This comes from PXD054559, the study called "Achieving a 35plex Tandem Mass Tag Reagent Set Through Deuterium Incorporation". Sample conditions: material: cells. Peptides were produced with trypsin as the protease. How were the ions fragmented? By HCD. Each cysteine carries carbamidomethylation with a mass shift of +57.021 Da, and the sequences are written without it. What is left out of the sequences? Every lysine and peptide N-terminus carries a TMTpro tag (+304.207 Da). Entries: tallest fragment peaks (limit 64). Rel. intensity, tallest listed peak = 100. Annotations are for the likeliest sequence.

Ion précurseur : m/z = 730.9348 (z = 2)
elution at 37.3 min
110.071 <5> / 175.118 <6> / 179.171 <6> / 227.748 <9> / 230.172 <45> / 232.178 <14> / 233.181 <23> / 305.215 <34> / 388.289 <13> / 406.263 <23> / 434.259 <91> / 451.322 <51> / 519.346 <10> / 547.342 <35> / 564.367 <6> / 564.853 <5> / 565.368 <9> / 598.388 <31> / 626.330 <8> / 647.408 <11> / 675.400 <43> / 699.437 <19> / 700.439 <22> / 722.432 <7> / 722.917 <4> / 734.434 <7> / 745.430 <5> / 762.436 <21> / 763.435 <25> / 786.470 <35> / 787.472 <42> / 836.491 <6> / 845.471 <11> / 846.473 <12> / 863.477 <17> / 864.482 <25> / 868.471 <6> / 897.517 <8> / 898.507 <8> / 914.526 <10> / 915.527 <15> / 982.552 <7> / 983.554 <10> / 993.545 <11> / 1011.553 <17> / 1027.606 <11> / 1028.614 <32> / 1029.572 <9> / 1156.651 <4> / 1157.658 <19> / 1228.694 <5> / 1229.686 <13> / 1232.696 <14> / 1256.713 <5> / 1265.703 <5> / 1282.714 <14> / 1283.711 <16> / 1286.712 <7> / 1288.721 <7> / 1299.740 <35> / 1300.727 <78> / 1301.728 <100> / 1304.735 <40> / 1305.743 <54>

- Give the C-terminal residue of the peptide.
  Lysine, K.

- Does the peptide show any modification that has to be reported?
  Negative.

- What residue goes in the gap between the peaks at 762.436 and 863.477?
  A difference of 101.041 is observed; it matches threonine (T), residue mass 101.048.

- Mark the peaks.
  305.215  intact tag
406.263  a1
434.259  b1
451.322  y1
519.346  a2
547.342  b2
598.388  y2
647.408  a3
675.400  b3
699.437  y3
722.432  parent-17(2+)
734.434  a4
762.436  b4
786.470  y4
845.471  b5-18
846.473  b5-18 isotope
863.477  b5
914.526  y5
1027.606  y6

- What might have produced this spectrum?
  ELQSTFK
Chance of being right: 99%